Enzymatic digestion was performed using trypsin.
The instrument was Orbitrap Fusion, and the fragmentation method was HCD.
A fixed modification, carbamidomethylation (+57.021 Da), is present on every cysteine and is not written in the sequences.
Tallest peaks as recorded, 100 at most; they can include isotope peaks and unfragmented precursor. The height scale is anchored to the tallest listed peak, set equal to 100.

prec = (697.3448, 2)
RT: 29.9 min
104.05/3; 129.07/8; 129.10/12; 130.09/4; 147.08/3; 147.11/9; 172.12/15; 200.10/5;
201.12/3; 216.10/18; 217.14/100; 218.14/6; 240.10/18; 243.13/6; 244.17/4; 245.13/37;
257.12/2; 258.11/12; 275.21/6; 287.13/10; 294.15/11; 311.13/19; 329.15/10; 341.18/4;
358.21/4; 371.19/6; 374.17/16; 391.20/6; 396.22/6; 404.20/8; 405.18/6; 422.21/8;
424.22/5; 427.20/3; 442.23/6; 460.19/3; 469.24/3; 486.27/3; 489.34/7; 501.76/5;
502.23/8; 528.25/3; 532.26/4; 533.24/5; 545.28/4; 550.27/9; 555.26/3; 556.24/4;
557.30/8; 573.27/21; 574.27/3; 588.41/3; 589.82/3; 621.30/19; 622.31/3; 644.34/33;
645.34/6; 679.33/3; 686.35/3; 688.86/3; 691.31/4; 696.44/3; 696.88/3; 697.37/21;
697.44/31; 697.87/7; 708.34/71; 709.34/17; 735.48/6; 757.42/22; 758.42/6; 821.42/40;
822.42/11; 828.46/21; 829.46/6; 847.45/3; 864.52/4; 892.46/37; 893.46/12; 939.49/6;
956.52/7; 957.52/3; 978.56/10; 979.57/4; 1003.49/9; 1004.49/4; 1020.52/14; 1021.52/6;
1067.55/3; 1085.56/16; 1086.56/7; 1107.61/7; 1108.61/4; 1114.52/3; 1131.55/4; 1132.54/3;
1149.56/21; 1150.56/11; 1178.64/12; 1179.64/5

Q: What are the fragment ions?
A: y1 +K = 147.11, y2 +M(ox) = 294.15, y3 +Q = 422.21, y4 +Q = 550.27, y5 +A = 621.30, y6 +S = 708.34, y7 +I = 821.42, y8 +A = 892.46, y9 +Q = 1020.52, y10 +E = 1149.56, b2 +MI = 245.13, b3 +E = 374.17, b4 +Q = 502.23, b5 +A = 573.27, b6 +I = 686.35, y1-H2O = 129.10, y1-NH3 = 130.09, y3-CH4SO = 358.21, y3-H2O = 404.20, y3-NH3 = 405.18, y4-CH4SO = 486.27, y4-H2O = 532.26, y4-NH3 = 533.24, y5-CH4SO = 557.30, y6-CH4SO = 644.34, y6-NH3 = 691.31, y7-CH4SO = 757.42, y8-CH4SO = 828.46, y9-CH4SO = 956.52, y9-NH3 = 1003.49, y9-H2O^2+ = 501.76, y10-CH4SO = 1085.56, y10-H2O = 1131.55, b5-H2O = 555.26, b5-NH3 = 556.24, a2 = 217.14, a5 = 545.28, int(QA) = 200.10, int(IS) = 201.12, int(EQ-H2O) = 240.10, int(IE) = 243.13, int(QQ) = 257.12, int(EQ) = 258.11, int(EQA-H2O) = 311.13, int(EQA) = 329.15, int(IEQ) = 371.19, int(IEQA) = 442.23, immonium M = 104.05, a2 isotope = 218.14, b5 isotope = 574.27, y5 isotope = 622.31, y6-CH4SO isotope = 645.34, y6 isotope = 709.34, y7-CH4SO isotope = 758.42, y7 isotope = 822.42, y8-CH4SO isotope = 829.46, y8 isotope = 893.46, y9-CH4SO isotope = 957.52, y9-NH3 isotope = 1004.49, y9 isotope = 1021.52, y10-CH4SO isotope = 1086.56, y10-H2O isotope = 1132.54, y10 isotope = 1150.56

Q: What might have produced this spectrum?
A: MIEQAISAQQM(ox)K 99%
Probable co-eluting peptide: TNAENEFVTIKK (2+), giving b2 = 216.10, y2 = 275.21, b3 = 287.13, y4 = 489.34, y5 = 588.41, y6 = 735.48, y7 = 864.52, y8 = 978.56, y9 = 1107.61, y10 = 1178.64